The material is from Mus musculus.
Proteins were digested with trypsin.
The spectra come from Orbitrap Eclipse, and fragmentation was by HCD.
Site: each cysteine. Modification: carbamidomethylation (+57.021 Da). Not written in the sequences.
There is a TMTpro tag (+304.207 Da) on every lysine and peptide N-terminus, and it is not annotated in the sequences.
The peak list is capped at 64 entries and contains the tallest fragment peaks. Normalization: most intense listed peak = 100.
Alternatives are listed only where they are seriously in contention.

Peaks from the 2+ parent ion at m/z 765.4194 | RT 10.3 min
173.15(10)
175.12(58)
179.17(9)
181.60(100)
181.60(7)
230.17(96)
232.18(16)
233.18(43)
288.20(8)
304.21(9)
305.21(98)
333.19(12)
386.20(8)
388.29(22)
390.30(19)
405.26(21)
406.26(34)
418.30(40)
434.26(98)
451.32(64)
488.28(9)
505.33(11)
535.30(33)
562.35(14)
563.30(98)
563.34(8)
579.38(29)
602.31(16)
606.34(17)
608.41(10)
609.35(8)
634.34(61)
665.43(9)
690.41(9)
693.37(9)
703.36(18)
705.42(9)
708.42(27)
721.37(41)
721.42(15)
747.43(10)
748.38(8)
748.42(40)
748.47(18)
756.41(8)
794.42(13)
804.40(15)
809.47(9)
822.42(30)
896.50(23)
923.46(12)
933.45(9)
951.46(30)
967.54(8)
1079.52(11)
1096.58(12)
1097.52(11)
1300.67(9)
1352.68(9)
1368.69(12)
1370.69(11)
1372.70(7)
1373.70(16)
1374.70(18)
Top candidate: EEASTEQK
Confidence: 99%
Modified residues: only the fixed ones
Chemical formula: C52[13C]14H110N12[15N]4O24
Calculated mass: 1528.8230 Da
Precursor error: +0.8 ppm
Matched intensity: 53%
Bond coverage: 7 of 7
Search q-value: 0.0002
From protein: Solute carrier family 2, facilitated glucose transporter member 2 (Slc2a2, P14246)
Protein positions: 280-287
Protein's organism: Mus musculus
Neutral mass: 1528.824 Da
Ions assigned: 305.21: intact tag, 406.26: a(1), 434.26: b(1), 451.32: y(1), 535.30: a(2), 562.35: y(2)-NH3, 563.30: b(2), 579.38: y(2), 606.34: a(3), 634.34: b(3), 690.41: y(3)-H2O, 693.37: a(4), 703.36: b(4)-H2O, 708.42: y(3), 721.37: b(4), 756.41: prec-H2O++, 794.42: a(5), 804.40: b(5)-H2O, 809.47: y(4), 822.42: b(5), 896.50: y(5), 923.46: a(6), 933.45: b(6)-H2O, 951.46: b(6), 967.54: y(6), 1079.52: b(7), 1096.58: y(7)